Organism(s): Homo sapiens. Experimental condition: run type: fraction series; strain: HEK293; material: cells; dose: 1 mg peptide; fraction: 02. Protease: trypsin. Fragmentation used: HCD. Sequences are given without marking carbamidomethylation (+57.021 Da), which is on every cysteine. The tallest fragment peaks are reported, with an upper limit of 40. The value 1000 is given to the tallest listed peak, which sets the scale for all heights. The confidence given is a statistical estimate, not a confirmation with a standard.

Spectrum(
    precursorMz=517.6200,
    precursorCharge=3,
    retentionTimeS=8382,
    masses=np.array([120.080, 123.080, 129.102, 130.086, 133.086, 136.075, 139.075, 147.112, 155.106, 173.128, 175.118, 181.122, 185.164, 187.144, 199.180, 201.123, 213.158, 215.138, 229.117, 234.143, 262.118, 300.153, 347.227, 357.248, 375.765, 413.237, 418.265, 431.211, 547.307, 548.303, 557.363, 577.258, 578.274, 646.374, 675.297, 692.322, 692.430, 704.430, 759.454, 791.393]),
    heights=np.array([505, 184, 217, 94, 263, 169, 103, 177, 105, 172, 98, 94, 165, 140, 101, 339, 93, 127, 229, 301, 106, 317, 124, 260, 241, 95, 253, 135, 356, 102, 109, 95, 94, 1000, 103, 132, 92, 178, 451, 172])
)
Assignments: 120.080 [Imm-F], 129.102 [y1-H2O], 130.086 [y1-NH3], 147.112 [y1], 185.164 [internal-VI-CO], 187.144 [a2], 201.123 [y4-NH3²⁺], 213.158 [internal-VI], 215.138 [b2], 229.117 [internal-VE], 234.143 [y2], 262.118 [internal-FN], 300.153 [internal-VEA], 347.227 [y3], 413.237 [internal-IVEA], 418.265 [y4], 431.211 [b4], 547.307 [y5], 578.274 [b5], 646.374 [y6], 675.297 [b6-NH3], 692.322 [b6], 759.454 [y7], 791.393 [b7]
Rank 1: LTTDFNVIVEALSK with an M+1 precursor [90%]
PTMs: none
Molecular formula: C70H116N16O23
Theoretical neutral mass: 1548.8399 Da
Intensity explained: 71%
Backbone bonds with an ion: 11 of 13
From protein: Lupus La protein (SSB, P05455)
Location: 61-74
Order taken from the database: L1-T2, T3-D4